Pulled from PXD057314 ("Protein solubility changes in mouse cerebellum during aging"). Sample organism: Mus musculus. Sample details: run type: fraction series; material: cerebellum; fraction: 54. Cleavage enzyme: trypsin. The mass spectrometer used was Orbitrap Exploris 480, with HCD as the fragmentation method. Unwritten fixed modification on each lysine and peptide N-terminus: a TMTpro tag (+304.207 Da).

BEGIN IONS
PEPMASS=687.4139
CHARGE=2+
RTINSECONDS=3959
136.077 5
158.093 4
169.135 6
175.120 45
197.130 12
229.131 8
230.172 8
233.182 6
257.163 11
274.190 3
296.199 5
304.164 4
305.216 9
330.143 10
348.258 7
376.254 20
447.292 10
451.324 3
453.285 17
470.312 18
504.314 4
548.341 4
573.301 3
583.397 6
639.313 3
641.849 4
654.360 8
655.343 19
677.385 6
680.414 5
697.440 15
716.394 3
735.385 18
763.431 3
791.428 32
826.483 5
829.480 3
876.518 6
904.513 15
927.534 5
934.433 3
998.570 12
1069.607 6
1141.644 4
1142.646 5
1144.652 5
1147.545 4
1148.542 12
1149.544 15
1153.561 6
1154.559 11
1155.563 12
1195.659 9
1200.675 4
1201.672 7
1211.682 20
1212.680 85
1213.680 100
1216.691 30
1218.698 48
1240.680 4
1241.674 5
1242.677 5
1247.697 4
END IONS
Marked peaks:
ion	m/z
y1-NH3+	158.093
y1+	175.120
y2-NH3+	257.163
y2+	274.190
int. PVV	296.199
whole tag	305.216
a1+	348.258
b1+	376.254
b2+	447.292
y4-NH3+	453.285
y4+	470.312
b3+	548.341
y5+	583.397
b4+	677.385
y6-NH3+	680.414
y6+	697.440
a5+	763.431
b5+	791.428
y7+	826.483
a6+	876.518
b6+	904.513
y8+	927.534
y9+	998.570
Best hit: AATENIPVVR
Match probability: 99%
Other contenders: none
Modifications: only the fixed ones
Calculated mass: 1372.7999 Da
Intensity explained: 33%
Measured neutral mass: 1372.813 Da
Residues the ladder does not order: P7-V8